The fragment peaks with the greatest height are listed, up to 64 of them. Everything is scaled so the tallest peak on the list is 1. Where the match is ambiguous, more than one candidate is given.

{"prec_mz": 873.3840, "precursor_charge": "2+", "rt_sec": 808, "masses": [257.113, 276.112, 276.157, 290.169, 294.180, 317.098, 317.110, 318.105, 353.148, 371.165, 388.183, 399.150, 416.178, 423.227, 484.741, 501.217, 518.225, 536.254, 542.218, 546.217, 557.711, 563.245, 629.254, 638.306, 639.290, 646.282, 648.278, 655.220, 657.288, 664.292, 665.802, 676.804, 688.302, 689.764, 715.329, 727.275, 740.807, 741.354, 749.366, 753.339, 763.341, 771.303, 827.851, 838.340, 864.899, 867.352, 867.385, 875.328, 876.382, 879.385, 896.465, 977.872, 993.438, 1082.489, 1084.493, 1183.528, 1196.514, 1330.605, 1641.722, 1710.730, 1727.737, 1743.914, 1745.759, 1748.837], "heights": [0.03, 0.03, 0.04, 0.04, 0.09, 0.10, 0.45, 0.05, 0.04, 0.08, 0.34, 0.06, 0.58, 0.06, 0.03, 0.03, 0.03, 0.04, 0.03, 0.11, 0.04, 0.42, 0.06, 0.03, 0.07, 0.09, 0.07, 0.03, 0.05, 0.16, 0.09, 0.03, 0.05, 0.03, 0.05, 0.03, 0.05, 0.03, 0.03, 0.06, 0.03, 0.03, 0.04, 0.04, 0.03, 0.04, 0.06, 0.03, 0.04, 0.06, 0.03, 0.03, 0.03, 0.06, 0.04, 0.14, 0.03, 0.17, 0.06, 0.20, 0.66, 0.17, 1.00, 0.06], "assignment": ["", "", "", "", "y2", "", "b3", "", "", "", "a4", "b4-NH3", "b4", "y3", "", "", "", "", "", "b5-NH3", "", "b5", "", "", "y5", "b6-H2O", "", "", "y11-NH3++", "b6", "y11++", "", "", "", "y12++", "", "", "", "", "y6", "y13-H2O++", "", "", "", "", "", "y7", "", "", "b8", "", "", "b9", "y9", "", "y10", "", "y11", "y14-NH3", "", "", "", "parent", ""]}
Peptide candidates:
#1 SDNVFTNTNNSEEFK: 99%
Formula: C73H108N20O30 | Calculated mass: 1744.7540 Da | Share of listed intensity explained: 63% | Bonds covered: 9 of 14 | Taxon: Saccharomyces cerevisiae

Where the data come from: The sample is from Saccharomyces cerevisiae. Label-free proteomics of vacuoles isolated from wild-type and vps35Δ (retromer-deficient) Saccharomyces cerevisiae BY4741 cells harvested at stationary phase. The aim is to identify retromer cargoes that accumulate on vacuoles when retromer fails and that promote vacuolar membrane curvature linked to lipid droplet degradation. Sample details: strain: BY4741; material: isolated vacuoles; genotype: wild type; time: stationary phase. The protease here was trypsin.